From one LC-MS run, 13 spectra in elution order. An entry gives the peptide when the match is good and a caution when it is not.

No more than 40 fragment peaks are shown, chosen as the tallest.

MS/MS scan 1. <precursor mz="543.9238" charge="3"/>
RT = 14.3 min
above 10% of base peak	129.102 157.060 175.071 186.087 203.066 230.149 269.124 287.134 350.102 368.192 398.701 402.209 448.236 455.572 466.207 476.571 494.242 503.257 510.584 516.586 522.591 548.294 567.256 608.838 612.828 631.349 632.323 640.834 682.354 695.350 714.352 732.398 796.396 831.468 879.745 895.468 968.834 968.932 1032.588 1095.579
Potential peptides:
1. SDM(+15.99)GQTVVTKTSGM(+15.99)R, probability 99%
Precursor neutral mass: 1628.750 Da
Matched peaks: 466.21 (y(4)), 567.26 (y(5)), 695.35 (y(6)), 796.40 (y(7)), 398.70 (y(7)^2), 895.47 (y(8)), 448.24 (y(8)^2), 1095.58 (y(10)), 548.29 (y(10)^2), 640.83 (y(12)^2), 714.35 (y(13)^2), 476.57 (y(13)^3), 203.07 (b(2)), 350.10 (b(3)), 402.21 (y(4)-64), 503.26 (y(5)-64), 631.35 (y(6)-64), 732.40 (y(7)-64), 831.47 (y(8)-64), 608.84 (y(12)-64^2), 632.32 (y(12)-17^2), 682.35 (y(13)-64^2), 175.07 (a(2)), 522.59 (parent-64^3), 186.09 (internal GQ), 230.15 (internal TK), 269.12 (internal GQT-18), 287.13 (internal GQT)

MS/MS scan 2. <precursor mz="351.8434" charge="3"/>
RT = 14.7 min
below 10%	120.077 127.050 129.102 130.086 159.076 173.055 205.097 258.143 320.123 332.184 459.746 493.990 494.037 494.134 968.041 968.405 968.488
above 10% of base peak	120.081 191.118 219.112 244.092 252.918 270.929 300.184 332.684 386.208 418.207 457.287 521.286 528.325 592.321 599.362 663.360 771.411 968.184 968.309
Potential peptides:
1. AFGDAAM(+15.99)RAK, probability 90%
Precursor neutral mass: 1052.508 Da
Matched peaks: 521.29 (y(4)), 592.32 (y(5)), 663.36 (y(6)), 332.18 (y(6)^2), 418.21 (y(8)^2), 219.11 (b(2)), 129.10 (y(1)-18), 130.09 (y(1)-17), 457.29 (y(4)-64), 528.33 (y(5)-64), 599.36 (y(6)-64), 300.18 (y(6)-64^2), 771.41 (y(8)-64), 386.21 (y(8)-64^2), 191.12 (a(2)), 173.06 (internal GD), 205.10 (internal FG), 244.09 (internal GDA), 320.12 (internal FGD), 120.08 (imm. F)

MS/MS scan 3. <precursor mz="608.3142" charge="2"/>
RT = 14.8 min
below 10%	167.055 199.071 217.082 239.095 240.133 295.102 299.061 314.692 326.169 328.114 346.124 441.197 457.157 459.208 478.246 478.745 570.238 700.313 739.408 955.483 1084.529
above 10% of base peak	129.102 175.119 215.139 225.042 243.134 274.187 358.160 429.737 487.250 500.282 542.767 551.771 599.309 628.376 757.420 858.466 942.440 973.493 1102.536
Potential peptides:
1. IEDTEKPEVR, probability 99%
Precursor neutral mass: 1214.614 Da
Matched peaks: 175.12 (y(1)), 274.19 (y(2)), 500.28 (y(4)), 628.38 (y(5)), 314.69 (y(5)^2), 757.42 (y(6)), 858.47 (y(7)), 429.74 (y(7)^2), 973.49 (y(8)), 487.25 (y(8)^2), 1102.54 (y(9)), 551.77 (y(9)^2), 243.13 (b(2)), 358.16 (b(3)), 459.21 (b(4)), 942.44 (b(8)), 739.41 (y(6)-18), 955.48 (y(8)-18), 478.25 (y(8)-18^2), 1084.53 (y(9)-18), 542.77 (y(9)-18^2), 441.20 (b(4)-18), 570.24 (b(5)-18), 215.14 (a(2)), 599.31 (parent-18^2), 199.07 (internal DT-18), 217.08 (internal DT), 326.17 (internal PEV), 328.11 (internal EDT-18), 346.12 (internal EDT), 478.75 (y(8)-18^2+i)

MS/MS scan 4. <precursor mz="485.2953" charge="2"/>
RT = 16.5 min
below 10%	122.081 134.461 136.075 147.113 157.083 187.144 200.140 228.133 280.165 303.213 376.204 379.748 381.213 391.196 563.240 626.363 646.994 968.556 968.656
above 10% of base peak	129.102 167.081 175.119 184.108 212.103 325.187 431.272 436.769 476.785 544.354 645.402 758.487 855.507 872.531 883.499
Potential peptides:
1. PNLTLQKR, probability 99%
Precursor neutral mass: 968.576 Da
Matched peaks: 175.12 (y(1)), 303.21 (y(2)), 431.27 (y(3)), 544.35 (y(4)), 645.40 (y(5)), 758.49 (y(6)), 379.75 (y(6)^2), 872.53 (y(7)), 436.77 (y(7)^2), 212.10 (b(2)), 325.19 (b(3)), 855.51 (y(7)-17), 184.11 (a(2)), 476.79 (parent-17^2), 200.14 (internal NL-28), 228.13 (internal NL)

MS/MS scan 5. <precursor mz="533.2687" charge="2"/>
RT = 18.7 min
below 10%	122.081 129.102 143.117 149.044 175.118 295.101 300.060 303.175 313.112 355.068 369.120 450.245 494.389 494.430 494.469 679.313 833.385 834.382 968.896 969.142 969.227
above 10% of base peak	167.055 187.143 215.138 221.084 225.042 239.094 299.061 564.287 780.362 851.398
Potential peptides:
1. TLATDNFQR, probability 99%
Precursor neutral mass: 1064.523 Da
Matched peaks: 175.12 (y(1)), 303.18 (y(2)), 450.25 (y(3)), 564.29 (y(4)), 679.31 (y(5)), 780.36 (y(6)), 851.40 (y(7)), 215.14 (b(2)), 833.39 (y(7)-18), 187.14 (a(2))

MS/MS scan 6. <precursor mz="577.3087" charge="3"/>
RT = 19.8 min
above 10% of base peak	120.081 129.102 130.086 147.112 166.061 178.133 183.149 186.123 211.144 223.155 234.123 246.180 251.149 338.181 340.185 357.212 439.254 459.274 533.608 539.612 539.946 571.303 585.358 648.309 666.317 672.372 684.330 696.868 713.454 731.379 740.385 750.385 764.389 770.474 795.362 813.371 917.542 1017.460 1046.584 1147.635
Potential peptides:
1. LHSGTSTEFGKPIEVK, probability 99%
Precursor neutral mass: 1728.904 Da
Matched peaks: 147.11 (y(1)), 246.18 (y(2)), 585.36 (y(5)), 713.45 (y(6)), 770.47 (y(7)), 917.54 (y(8)), 459.27 (y(8)^2), 1046.58 (y(9)), 1147.64 (y(10)), 696.87 (y(13)^2), 740.39 (y(14)^2), 539.61 (y(15)^3), 251.15 (b(2)), 338.18 (b(3)), 684.33 (b(7)), 813.37 (b(8)), 1017.46 (b(10)), 129.10 (y(1)-18), 130.09 (y(1)-17), 357.21 (y(3)-18), 731.38 (y(14)-18^2), 666.32 (b(7)-18), 795.36 (b(8)-18), 223.16 (a(2)), 571.30 (parent-18^3), 183.15 (internal PI-28), 186.12 (internal GK), 211.14 (internal PI), 340.19 (internal PIE), 439.25 (internal PIEV), 120.08 (imm. F), 539.95 (y(15)^3+i)

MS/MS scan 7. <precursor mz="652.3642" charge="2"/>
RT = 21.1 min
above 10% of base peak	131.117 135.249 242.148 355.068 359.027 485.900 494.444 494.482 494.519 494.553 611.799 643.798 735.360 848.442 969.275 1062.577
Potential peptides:
1. LQTILANNSTTK, probability 90%
Precursor neutral mass: 1302.714 Da
Matched peaks: 735.36 (y(7)), 848.44 (y(8)), 1062.58 (y(10)), 242.15 (b(2))

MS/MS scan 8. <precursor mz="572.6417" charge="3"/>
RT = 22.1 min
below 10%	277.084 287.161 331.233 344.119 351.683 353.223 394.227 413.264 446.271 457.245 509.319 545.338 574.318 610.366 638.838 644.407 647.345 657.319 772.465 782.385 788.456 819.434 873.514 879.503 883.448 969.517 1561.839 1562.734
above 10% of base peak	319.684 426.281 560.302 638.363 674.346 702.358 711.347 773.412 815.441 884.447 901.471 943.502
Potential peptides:
1. RAVVM(+15.99)EIQVNGGDIAK, probability 99%
Precursor neutral mass: 1714.903 Da
Matched peaks: 331.23 (y(3)), 560.30 (y(6)), 674.35 (y(7)), 773.41 (y(8)), 901.47 (y(9)), 426.28 (b(4)), 287.16 (b(5)^2), 702.36 (b(6)), 351.68 (b(6)^2), 815.44 (b(7)), 943.50 (b(8)), 657.32 (y(7)-17), 884.45 (y(9)-17), 509.32 (b(5)-64), 638.36 (b(6)-64), 879.50 (b(8)-64), 277.08 (internal M(+15.99)E), 344.12 (internal NGGD)

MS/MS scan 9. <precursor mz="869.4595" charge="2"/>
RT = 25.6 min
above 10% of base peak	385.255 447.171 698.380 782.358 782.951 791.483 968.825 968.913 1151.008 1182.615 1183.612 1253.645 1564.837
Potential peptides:
1. AATQIAEQLNPTDPIR, probability 90%
Precursor neutral mass: 1736.904 Da
Matched peaks: 385.26 (y(3)), 698.38 (y(6)), 1182.62 (y(10)), 1253.65 (y(11)), 1183.61 (y(10)+i)

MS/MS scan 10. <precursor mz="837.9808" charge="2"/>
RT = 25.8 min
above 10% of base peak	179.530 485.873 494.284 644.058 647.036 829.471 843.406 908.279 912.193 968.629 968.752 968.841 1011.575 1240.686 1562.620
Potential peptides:
1. ILAHTQPDLTPIISR, probability 60%
Precursor neutral mass: 1673.947 Da
Matched peaks: 1011.58 (y(9)), 1240.69 (y(11)), 829.47 (parent-17^2)

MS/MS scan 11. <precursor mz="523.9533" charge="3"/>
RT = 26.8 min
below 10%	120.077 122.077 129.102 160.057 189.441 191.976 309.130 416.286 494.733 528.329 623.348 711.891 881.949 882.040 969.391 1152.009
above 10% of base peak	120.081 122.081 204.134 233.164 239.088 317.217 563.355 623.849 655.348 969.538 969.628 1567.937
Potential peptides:
1. FLTRM(+15.99)ENVFVIGK, probability 99%
Precursor neutral mass: 1568.838 Da
Matched peaks: 204.13 (y(2)), 317.22 (y(3)), 416.29 (y(4)), 563.36 (y(5)), 655.35 (y(11)^2), 711.89 (y(12)^2), 129.10 (y(1)-18), 623.35 (y(11)-64^2), 233.16 (a(2)), 120.08 (imm. F)

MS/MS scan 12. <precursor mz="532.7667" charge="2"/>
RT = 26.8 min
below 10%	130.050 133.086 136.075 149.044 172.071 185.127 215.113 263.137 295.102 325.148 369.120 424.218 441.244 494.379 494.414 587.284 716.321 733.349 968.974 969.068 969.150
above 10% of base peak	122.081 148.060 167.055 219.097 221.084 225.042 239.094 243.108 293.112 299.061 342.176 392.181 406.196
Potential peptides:
1. NGAVVYELAE, probability 99%
Precursor neutral mass: 1063.519 Da
Matched peaks: 148.06 (y(1)), 219.10 (y(2)), 172.07 (b(2)), 243.11 (b(3)), 342.18 (b(4)), 441.24 (b(5)), 733.35 (b(7)), 130.05 (y(1)-18), 325.15 (b(4)-17), 424.22 (b(5)-17), 587.28 (b(6)-17), 716.32 (b(7)-17), 215.11 (a(3)), 392.18 (internal VYE), 406.20 (internal YEL), 136.08 (imm. Y)

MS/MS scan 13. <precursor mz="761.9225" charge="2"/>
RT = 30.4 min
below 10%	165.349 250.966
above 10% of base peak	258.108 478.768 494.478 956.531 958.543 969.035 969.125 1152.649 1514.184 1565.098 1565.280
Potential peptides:
1. AGELPVPAAFNAPIR, probability 60%
Precursor neutral mass: 1521.830 Da
Matched peaks: 956.53 (y(9)), 478.77 (y(9)^2), 1152.65 (y(11)), 258.11 (b(3))

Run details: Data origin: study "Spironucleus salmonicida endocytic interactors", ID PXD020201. Species sampled: Spironucleus salmonicida. Native anti-HA co-immunoprecipitation from wild-type and HA-CHC transgenic S. salmonicida trophozoites without cross-linking; SDS-PAGE, Instant blue staining, in-gel trypsin digestion; label-free LC-MS/MS on Orbitrap Fusion Lumos; Scaffold spectral-count filtering. Recorded for this sample: extract: native anti-HA co-immunoprecipitation eluate. Peptides were produced with trypsin as the protease. Instrument | Orbitrap Fusion Lumos.